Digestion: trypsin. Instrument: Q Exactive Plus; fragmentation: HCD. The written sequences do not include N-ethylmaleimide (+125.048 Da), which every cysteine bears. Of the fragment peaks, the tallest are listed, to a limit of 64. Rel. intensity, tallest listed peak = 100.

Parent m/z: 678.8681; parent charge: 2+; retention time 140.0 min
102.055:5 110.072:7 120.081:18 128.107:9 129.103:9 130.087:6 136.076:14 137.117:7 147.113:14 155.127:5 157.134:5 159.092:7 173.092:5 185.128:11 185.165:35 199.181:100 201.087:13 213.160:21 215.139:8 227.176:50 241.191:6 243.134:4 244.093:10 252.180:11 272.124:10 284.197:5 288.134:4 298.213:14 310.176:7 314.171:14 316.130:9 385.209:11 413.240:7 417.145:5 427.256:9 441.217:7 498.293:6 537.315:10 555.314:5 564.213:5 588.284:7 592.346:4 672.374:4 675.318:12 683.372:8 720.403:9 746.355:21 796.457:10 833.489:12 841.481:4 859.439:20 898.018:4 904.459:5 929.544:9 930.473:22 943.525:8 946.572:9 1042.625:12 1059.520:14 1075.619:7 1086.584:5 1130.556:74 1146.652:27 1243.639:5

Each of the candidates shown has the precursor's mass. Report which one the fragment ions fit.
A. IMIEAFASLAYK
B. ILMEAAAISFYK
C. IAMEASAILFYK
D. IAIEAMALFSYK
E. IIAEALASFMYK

IIAEALASFMYK (E). Looking at matched b and y ions, we get 3 for A, 5 for B, 5 for C, 10 for D and 15 for E.

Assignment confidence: confident, 99%
Peak assignments:
102.055	imm E
120.081	imm F
129.103	y1-H2O
130.087	y1-NH3
136.076	imm Y
147.113	y1
157.134	int(IA-CO)
173.092	int(AE-CO)
185.128	int(IA)
199.181	a2
201.087	int(AE)
227.176	b2
272.124	int(AEA)
298.213	b3
310.176	y2
314.171	int(IAE)
385.209	int(IAEA)
427.256	b4
441.217	y3
498.293	b5
588.284	y4
675.318	y5
746.355	y6
859.439	y7
930.473	y8
1059.520	y9
1130.556	y10
1243.639	y11